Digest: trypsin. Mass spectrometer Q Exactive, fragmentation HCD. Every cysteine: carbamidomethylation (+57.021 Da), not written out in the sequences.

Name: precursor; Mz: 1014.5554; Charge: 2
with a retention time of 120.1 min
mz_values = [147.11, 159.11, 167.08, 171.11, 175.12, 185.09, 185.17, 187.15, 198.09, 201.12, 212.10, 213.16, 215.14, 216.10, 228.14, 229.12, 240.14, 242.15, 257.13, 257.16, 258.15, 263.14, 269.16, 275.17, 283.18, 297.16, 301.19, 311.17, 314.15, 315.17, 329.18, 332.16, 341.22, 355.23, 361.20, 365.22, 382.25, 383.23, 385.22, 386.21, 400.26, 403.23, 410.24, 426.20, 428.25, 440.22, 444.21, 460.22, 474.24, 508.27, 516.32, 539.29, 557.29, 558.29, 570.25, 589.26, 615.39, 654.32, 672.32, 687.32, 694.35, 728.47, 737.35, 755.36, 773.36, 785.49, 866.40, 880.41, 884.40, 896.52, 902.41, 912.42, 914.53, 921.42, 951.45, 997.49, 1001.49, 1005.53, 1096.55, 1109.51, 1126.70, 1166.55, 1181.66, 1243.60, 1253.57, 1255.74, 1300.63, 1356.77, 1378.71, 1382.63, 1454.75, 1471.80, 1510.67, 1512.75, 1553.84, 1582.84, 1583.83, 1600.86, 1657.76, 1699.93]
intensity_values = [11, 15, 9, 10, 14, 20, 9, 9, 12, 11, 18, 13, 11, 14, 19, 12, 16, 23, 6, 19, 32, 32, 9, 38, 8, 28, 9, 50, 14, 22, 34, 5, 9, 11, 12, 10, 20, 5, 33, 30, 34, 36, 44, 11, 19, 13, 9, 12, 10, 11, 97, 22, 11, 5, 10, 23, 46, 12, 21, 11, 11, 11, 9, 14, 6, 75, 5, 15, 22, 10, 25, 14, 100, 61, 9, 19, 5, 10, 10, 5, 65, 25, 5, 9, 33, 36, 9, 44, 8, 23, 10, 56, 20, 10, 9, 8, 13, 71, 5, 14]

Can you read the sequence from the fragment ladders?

Precursor m/z 1014.5554, charge 2+, neutral mass 2027.096 Da.

The y-ion series, read from the C-terminus, with a start of 19.018 (water plus a proton):
y1 147.11: +128.09 = K
y2 275.17: +128.06 = Q
y3 403.23: +128.06 = Q
y4 516.32: +113.09 = L/I
y5 615.39: +99.07 = V
y6 728.47: +113.08 = L/I
y7 785.49: +57.02 = G
y8 914.53: +129.04 = E
y10 1126.70: +212.17 = a mass that would fit L/I + V
y11 1255.74: +129.04 = E
y12 1356.77: +101.03 = T
y13 1471.80: +115.03 = D
y14 1600.86: +129.06 = E
y15 1699.93: +99.07 = V
Subtract the last y ion from the whole peptide (MH+): 328.17 = an open gap

b ions read from the N-terminal end; the starting point is a proton (1.007):
b2 171.11: +170.10 = a mass that would fit A + V, or G + L/I
b3 228.14: +57.03 = G
b4 329.18: +101.04 = T
b5 428.25: +99.07 = V
b6 557.29: +129.04 = E
b7 672.32: +115.03 = D
b8 773.36: +101.04 = T
b9 902.41: +129.05 = E
b(n) 1243.60: +341.19 = an open gap
b(n) 1300.63: +57.03 = G

So far the sequence reads [gap 170.10]GTVEDTE[gap 212.17]EGLVLQQK, with masses in place of the unread parts. L is written for L/I.

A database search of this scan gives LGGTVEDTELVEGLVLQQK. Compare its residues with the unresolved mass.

LG accounts for the 170.10 gap (calc. 170.106).
LV accounts for the 212.17 gap (calc. 212.152).
Calculated mass 2027.079 Da; observed 2027.096 Da.

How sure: confident, 99%
Peak identities: 147.11 y1 +K | 275.17 y2 +Q | 403.23 y3 +Q | 516.32 y4 +L | 615.39 y5 +V | 728.47 y6 +L | 785.49 y7 +G | 914.53 y8 +E | 1126.70 y10 +LV | 1255.74 y11 +E | 1356.77 y12 +T | 1471.80 y13 +D | 1600.86 y14 +E | 1699.93 y15 +V | 171.11 b2 +LG | 228.14 b3 +G | 329.18 b4 +T | 428.25 b5 +V | 557.29 b6 +E | 672.32 b7 +D | 773.36 b8 +T | 902.41 b9 +E | 1243.60 b12 +LVE | 1300.63 b13 +G | 257.16 y2-H2O | 258.15 y2-NH3 | 385.22 y3-H2O | 386.21 y3-NH3 | 896.52 y8-H2O | 1582.84 y14-H2O | 1583.83 y14-NH3 | 311.17 b4-H2O | 410.24 b5-H2O | 539.29 b6-H2O | 654.32 b7-H2O | 755.36 b8-H2O | 884.40 b9-H2O | 997.49 b10-H2O | 1096.55 b11-H2O | 301.19 a4 | 400.26 a5 | 185.17 int LV-CO | 198.09 int GGT-H2O | 201.12 int TV | 213.16 int LV | 216.10 int GGT | 229.12 int VE | 242.15 int LQ | 257.13 int QQ | 315.17 int GGTV | 341.22 int VLQ